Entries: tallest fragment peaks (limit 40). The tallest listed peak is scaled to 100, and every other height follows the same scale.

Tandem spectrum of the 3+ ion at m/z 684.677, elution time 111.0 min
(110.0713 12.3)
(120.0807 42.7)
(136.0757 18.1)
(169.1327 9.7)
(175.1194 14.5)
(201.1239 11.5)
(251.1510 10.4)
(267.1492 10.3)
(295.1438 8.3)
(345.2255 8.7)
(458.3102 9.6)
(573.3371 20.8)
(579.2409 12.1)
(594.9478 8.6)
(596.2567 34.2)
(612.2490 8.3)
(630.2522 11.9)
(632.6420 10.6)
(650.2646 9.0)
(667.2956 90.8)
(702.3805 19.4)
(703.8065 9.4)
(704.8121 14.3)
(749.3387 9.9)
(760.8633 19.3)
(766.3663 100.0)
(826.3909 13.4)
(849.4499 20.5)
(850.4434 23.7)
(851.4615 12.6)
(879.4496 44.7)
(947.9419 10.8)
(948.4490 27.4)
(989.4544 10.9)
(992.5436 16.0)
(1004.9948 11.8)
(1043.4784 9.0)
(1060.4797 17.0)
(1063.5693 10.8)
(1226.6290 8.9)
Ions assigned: 175.1194: y1 +R | 596.2567: y4 +NFC(cam) | 667.2956: y5 +A | 766.3663: y6 +V | 879.4496: y7 +I | 992.5436: y8 +I | 1063.5693: y9 +A | 1226.6290: y10 +Y | 295.1438: b2 +FF | 630.2522: b5 +TSM(ox) | 826.3909: b7 +PV | 989.4544: b8 +Y | 1060.4797: b9 +A | 579.2409: y4-NH3 | 650.2646: y5-NH3 | 749.3387: y6-NH3 | 612.2490: b5-H2O | 267.1492: a2 | 120.0807: imm. F | 136.0757: imm. Y
ID: FFTSM(ox)PVYAIIVANFC(cam)R
Conf.: 0.99
Lower-ranked matches: none found
Theoretical neutral mass: 2051.0009 Da
Share of listed intensity explained: 64%
Neutral mass: 2051.009 Da
Stretches of unproven order: T3-M5, P6-V7, N14-C16
Probable co-eluting peptide: LHDSISEEGHHYLIFDLVTGGELFEDIVAR, charge 5, m/z 683.14; its peaks: 251.1510: b2 | 345.2255: y3 | 458.3102: y4 | 573.3371: y5 | 702.3805: y6 | 849.4499: y7

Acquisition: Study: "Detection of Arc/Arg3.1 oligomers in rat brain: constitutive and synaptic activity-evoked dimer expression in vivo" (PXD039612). organism=Rattus norvegicus. The protease used was trypsin. These are HCD spectra acquired on Orbitrap Exploris 480.